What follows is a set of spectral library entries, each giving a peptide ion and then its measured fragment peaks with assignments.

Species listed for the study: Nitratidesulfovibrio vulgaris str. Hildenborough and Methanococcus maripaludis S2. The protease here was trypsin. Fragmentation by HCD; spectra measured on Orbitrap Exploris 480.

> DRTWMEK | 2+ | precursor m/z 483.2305
1. 102.055 : 30 E immonium
2. 104.053 : 20 M immonium
3. 110.071 : 16
4. 120.081 : 13
5. 129.102 : 99 y1-H2O
6. 130.065 : 6
7. 130.086 : 55 y1-NH3
8. 136.076 : 11
9. 143.118 : 10
10. 147.113 : 67 y1
11. 171.113 : 10
12. 173.128 : 7
13. 175.119 : 11
14. 187.144 : 7
15. 201.123 : 6
16. 215.139 : 6
17. 216.098 : 6
18. 230.076 : 5
19. 240.135 : 16
20. 255.109 : 8 b2-NH3
21. 258.145 : 37 y2-H2O
22. 266.137 : 6
23. 272.136 : 7 b2
24. 276.156 : 20 y2
25. 299.143 : 11
26. 307.657 : 25
27. 373.186 : 8 b3
28. 407.195 : 10 y3
29. 416.231 : 5
30. 418.204 : 7
31. 425.717 : 44 y6^2
32. 455.222 : 6
33. 463.737 : 9
34. 464.236 : 12
35. 464.731 : 6
36. 472.743 : 10
37. 474.224 : 19 parent-H2O^2
38. 531.274 : 18
39. 532.289 : 7
40. 559.264 : 50 b4
41. 561.244 : 5
42. 575.281 : 7 internal RTWM
43. 590.284 : 6
44. 608.292 : 5
45. 616.302 : 6
46. 616.808 : 10
47. 642.313 : 5
48. 642.870 : 5
49. 662.308 : 42 a5
50. 667.339 : 20
51. 676.320 : 6 y5-H2O
52. 690.304 : 100 b5
53. 694.321 : 11 y5
54. 704.314 : 11
55. 766.417 : 7
56. 773.415 : 6
57. 774.434 : 10
58. 791.352 : 52 a6
59. 819.348 : 97 b6
60. 836.374 : 9
61. 837.360 : 19
62. 867.462 : 5
63. 873.494 : 6
64. 964.517 : 13
Match probability: 0.99

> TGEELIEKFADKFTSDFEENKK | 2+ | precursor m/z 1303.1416
1. 129.103 : 29 y1-H2O
2. 144.800 : 14
3. 144.822 : 9
4. 144.840 : 14
5. 144.857 : 30
6. 144.895 : 8
7. 144.912 : 12
8. 288.119 : 8 b3
9. 389.252 : 21 y3
10. 399.154 : 7 b4-H2O
11. 417.163 : 18 b4
12. 502.253 : 11 a5
13. 512.235 : 11 b5-H2O
14. 518.296 : 17 y4
15. 530.247 : 37 b5
16. 643.332 : 21 b6
17. 647.339 : 9 y5
18. 659.290 : 8
19. 772.374 : 16 b7
20. 794.406 : 36 y6
21. 900.472 : 9 b8
22. 909.430 : 7 y7
23. 981.973 : 8 y16^2
24. 996.462 : 11 y8
25. 1029.525 : 8 b9-H2O
26. 1039.021 : 10
27. 1047.539 : 23 b9
28. 1095.068 : 7 y18^2
29. 1095.557 : 11
30. 1097.514 : 15 y9
31. 1118.572 : 12 b10
32. 1159.587 : 7 y19^2
33. 1166.042 : 7 b20^2
34. 1166.540 : 12 b20^2 iso1
35. 1221.596 : 8
36. 1222.062 : 7
37. 1230.089 : 28 b21^2
38. 1230.594 : 56 b21^2 iso1
39. 1233.605 : 32 b11
40. 1239.100 : 14
41. 1239.600 : 25
42. 1240.076 : 8
43. 1244.585 : 17 y10
44. 1260.638 : 9
45. 1265.639 : 8
46. 1281.136 : 7
47. 1281.634 : 13
48. 1285.645 : 12
49. 1286.116 : 11
50. 1291.323 : 9
51. 1291.665 : 7
52. 1294.131 : 37 parent-H2O^2
53. 1294.641 : 100 parent-NH3^2
54. 1297.330 : 63
55. 1297.669 : 43
56. 1298.004 : 20
57. 1361.702 : 9 b12
58. 1372.682 : 29 y11
59. 1487.698 : 9 y12
60. 1558.744 : 15 y13
61. 1705.821 : 13 y14
62. 1811.897 : 7
63. 1812.859 : 7
64. 1833.933 : 7
Match probability: 0.99

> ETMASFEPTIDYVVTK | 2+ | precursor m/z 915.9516
1. 102.055 : 11 a1
2. 104.053 : 25 M immonium
3. 110.072 : 25
4. 120.081 : 81 F immonium
5. 129.103 : 53 y1-H2O
6. 130.087 : 11 y1-NH3
7. 136.076 : 15 Y immonium
8. 147.113 : 20 y1
9. 175.120 : 37
10. 183.077 : 14
11. 199.109 : 13
12. 200.104 : 39
13. 213.088 : 27 b2-H2O
14. 217.100 : 20
15. 227.104 : 23
16. 231.098 : 16 b2
17. 244.094 : 42
18. 245.093 : 15
19. 248.162 : 11 y2
20. 262.120 : 23
21. 287.136 : 13
22. 289.164 : 15
23. 291.168 : 14
24. 315.131 : 28
25. 326.117 : 15
26. 344.129 : 43 b3-H2O
27. 347.232 : 11 y3
28. 362.140 : 18 b3
29. 415.164 : 16 b4-H2O
30. 427.220 : 13 internal PTID
31. 453.213 : 14
32. 475.229 : 25
33. 484.186 : 16
34. 502.197 : 12 b5-H2O
35. 540.244 : 53
36. 546.266 : 36
37. 609.364 : 13 y5
38. 649.264 : 11 b6-H2O
39. 659.350 : 23
40. 689.355 : 14 internal PTIDYV
41. 724.392 : 12 y6
42. 726.323 : 50
43. 788.419 : 12
44. 806.422 : 19
45. 839.411 : 21
46. 888.469 : 11
47. 907.447 : 13 parent-NH3^2
48. 921.453 : 20
49. 926.442 : 30
50. 937.434 : 25
51. 1035.577 : 100 y9
52. 1037.566 : 14
53. 1040.488 : 46
54. 1052.495 : 15
55. 1134.210 : 13
56. 1164.610 : 34 y10
57. 1187.558 : 38
58. 1274.586 : 43
59. 1311.682 : 25 y11
60. 1389.614 : 57
61. 1398.725 : 27 y12
62. 1399.721 : 27 y12 iso1
63. 1469.778 : 11
64. 1517.672 : 15
Match probability: 0.99

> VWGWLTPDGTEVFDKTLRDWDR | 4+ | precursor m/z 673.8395
1. 104.053 : 5
2. 110.072 : 6
3. 120.081 : 20 F immonium
4. 127.087 : 41
5. 129.103 : 14
6. 130.065 : 10
7. 132.082 : 12
8. 136.076 : 9
9. 159.092 : 21 W immonium
10. 175.120 : 21 y1
11. 187.088 : 18
12. 187.144 : 7 internal LT-CO
13. 213.088 : 8 internal PD
14. 215.139 : 17 internal LT
15. 216.114 : 10 internal WG-CO
16. 226.119 : 5
17. 243.137 : 6
18. 244.109 : 42 internal WG
19. 258.162 : 28 a2
20. 286.157 : 26 b2
21. 343.176 : 10 b3
22. 357.193 : 17 internal GWL
23. 430.187 : 6 internal WGW
24. 458.243 : 13 internal GWLT
25. 476.228 : 12 y3
26. 501.260 : 7
27. 545.296 : 18 y8^2
28. 579.960 : 8 y14^3
29. 602.807 : 4 y9^2
30. 642.346 : 5 b5
31. 644.648 : 8
32. 645.320 : 7
33. 650.220 : 7
34. 650.351 : 5
35. 650.653 : 50 y16^3
36. 656.325 : 6
37. 669.991 : 4
38. 676.346 : 15 y10^2
39. 678.334 : 6
40. 678.662 : 8
41. 684.336 : 20 y17^3
42. 716.027 : 7
43. 725.879 : 13 y11^2
44. 763.295 : 5
45. 763.448 : 5
46. 790.400 : 12 y12^2
47. 841.428 : 4
48. 847.466 : 5
49. 861.376 : 5
50. 869.436 : 41 y14^2
51. 918.449 : 7
52. 926.952 : 22 y15^2
53. 966.473 : 9 y16-H2O^2
54. 966.966 : 17 y16-NH3^2
55. 975.476 : 100 y16^2
56. 1003.999 : 4
57. 1004.484 : 7
58. 1017.503 : 5
59. 1026.003 : 32 y17^2
60. 1073.528 : 4 y18-H2O^2
61. 1077.612 : 4
62. 1082.549 : 17 y18^2
63. 1083.037 : 21
64. 1089.564 : 6
Match probability: 0.99

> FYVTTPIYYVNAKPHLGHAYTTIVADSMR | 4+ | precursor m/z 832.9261
1. 110.072 : 11 H immonium
2. 120.081 : 42 F immonium
3. 129.103 : 26
4. 136.076 : 60 Y immonium
5. 175.122 : 9 y1
6. 183.150 : 19 internal PI-CO
7. 185.094 : 6
8. 201.124 : 9 internal VT
9. 211.145 : 19 internal PI
10. 235.146 : 7
11. 283.145 : 100 a2
12. 311.140 : 71 b2
13. 374.210 : 14 internal PIY
14. 393.194 : 14 y3
15. 410.210 : 10 b3
16. 537.264 : 7
17. 569.344 : 7
18. 576.300 : 6
19. 579.257 : 8 y5
20. 636.341 : 7 internal PIYYV
21. 678.327 : 15 y6
22. 768.393 : 6
23. 791.409 : 8 y7
24. 792.903 : 6
25. 793.409 : 11
26. 815.405 : 7
27. 820.424 : 5 b14-H2O^2
28. 821.417 : 6
29. 823.931 : 7
30. 824.417 : 11
31. 824.950 : 11
32. 827.430 : 7 y15-H2O^2
33. 836.424 : 13 y15^2
34. 837.411 : 7
35. 874.471 : 5
36. 884.948 : 24 y16^2
37. 892.460 : 9 y8
38. 901.136 : 8
39. 906.477 : 44 y24^3
40. 906.811 : 85 y24^3 iso1
41. 934.484 : 9
42. 940.159 : 11 y25^3
43. 940.486 : 22 y17-NH3^2
44. 949.004 : 7 y17^2
45. 949.503 : 14 y17^2 iso1
46. 974.175 : 10
47. 984.513 : 10 y18^2
48. 986.481 : 7
49. 993.508 : 11 y9
50. 1007.215 : 10
51. 1007.524 : 11
52. 1041.541 : 23 y19^2
53. 1043.016 : 7
54. 1091.073 : 21 y20^2
55. 1092.057 : 17
56. 1147.581 : 6
57. 1156.576 : 10 y10
58. 1172.604 : 25 y21^2
59. 1227.607 : 11 y11
60. 1254.134 : 26 y22^2
61. 1311.642 : 7
62. 1359.217 : 13 y24^2
63. 1421.680 : 7 y13
64. 1769.909 : 6
Match probability: 0.90

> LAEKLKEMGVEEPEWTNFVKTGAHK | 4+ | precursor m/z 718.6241
1. 110.071 : 5 H immonium
2. 120.081 : 6 F immonium
3. 129.102 : 26 y1-H2O
4. 130.086 : 4 y1-NH3
5. 147.113 : 11 y1
6. 157.134 : 13 a2
7. 159.092 : 6 W immonium
8. 173.129 : 10
9. 185.129 : 11 b2
10. 200.140 : 13
11. 201.123 : 8
12. 210.124 : 6
13. 215.140 : 6
14. 227.103 : 5
15. 228.135 : 25
16. 246.181 : 7
17. 301.188 : 12
18. 309.193 : 12
19. 327.204 : 18
20. 505.598 : 15 y13^3
21. 513.280 : 6 y5
22. 536.316 : 8
23. 555.778 : 52
24. 598.330 : 100
25. 614.833 : 5 b11^2
26. 641.378 : 11 y6
27. 644.846 : 10 y11^2
28. 671.374 : 6
29. 679.357 : 12 b12^2
30. 700.381 : 6
31. 709.374 : 6
32. 709.871 : 18
33. 714.124 : 9 parent-H2O^4
34. 714.372 : 8 parent-NH3^4
35. 740.454 : 6
36. 748.889 : 8 y13-H2O^2
37. 749.385 : 8 y13-NH3^2
38. 757.893 : 42 y13^2
39. 792.407 : 6 b14^2
40. 813.440 : 10
41. 813.905 : 6 y14-NH3^2
42. 822.414 : 6 y14^2
43. 877.931 : 5 y15-H2O^2
44. 886.935 : 10 y15^2
45. 887.448 : 12
46. 890.465 : 5
47. 891.465 : 6
48. 895.476 : 10
49. 915.490 : 7
50. 920.480 : 7
51. 955.022 : 7
52. 964.981 : 4 y17^2
53. 1001.546 : 9 y9
54. 1013.495 : 9
55. 1018.522 : 6
56. 1023.615 : 5
57. 1093.522 : 6
58. 1098.601 : 5
59. 1099.625 : 5 b10
60. 1102.601 : 7 y10
61. 1110.549 : 65
62. 1195.654 : 7
63. 1209.624 : 8
64. 1235.661 : 5
Match probability: 0.99